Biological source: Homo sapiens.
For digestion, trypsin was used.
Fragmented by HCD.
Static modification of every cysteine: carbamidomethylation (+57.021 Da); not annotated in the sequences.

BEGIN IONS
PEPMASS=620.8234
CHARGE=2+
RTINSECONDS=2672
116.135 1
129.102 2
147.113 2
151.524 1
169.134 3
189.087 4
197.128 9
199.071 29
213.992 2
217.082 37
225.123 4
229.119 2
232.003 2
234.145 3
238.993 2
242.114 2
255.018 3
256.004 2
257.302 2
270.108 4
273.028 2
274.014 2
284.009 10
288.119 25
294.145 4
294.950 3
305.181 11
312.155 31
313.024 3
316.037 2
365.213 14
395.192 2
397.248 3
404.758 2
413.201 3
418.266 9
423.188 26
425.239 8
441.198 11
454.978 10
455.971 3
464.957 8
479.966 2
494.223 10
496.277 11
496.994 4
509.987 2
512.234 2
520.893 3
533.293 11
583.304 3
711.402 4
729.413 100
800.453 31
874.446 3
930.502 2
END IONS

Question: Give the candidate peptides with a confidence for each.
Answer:
  (pyro)-QLSEAPVDLASK (99%)

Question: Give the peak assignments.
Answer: 129.102 is y1-H2O | 147.113 is y1 | 189.087 is int. SE-CO | 197.128 is a2 | 199.071 is int. SE-H2O | 217.082 is int. SE | 225.123 is b2 | 229.119 is int. DL | 234.145 is y2 | 270.108 is int. SEA-H2O | 288.119 is int. SEA | 294.145 is b3-H2O | 305.181 is y3 | 312.155 is b3 | 365.213 is y7++ | 413.201 is a4 | 418.266 is y4 | 423.188 is b4-H2O | 425.239 is int. PVDL | 441.198 is b4 | 494.223 is b5-H2O | 496.277 is int. PVDLA | 512.234 is b5 | 533.293 is y5 | 583.304 is int. PVDLAS | 711.402 is y7-H2O | 729.413 is y7 | 800.453 is y8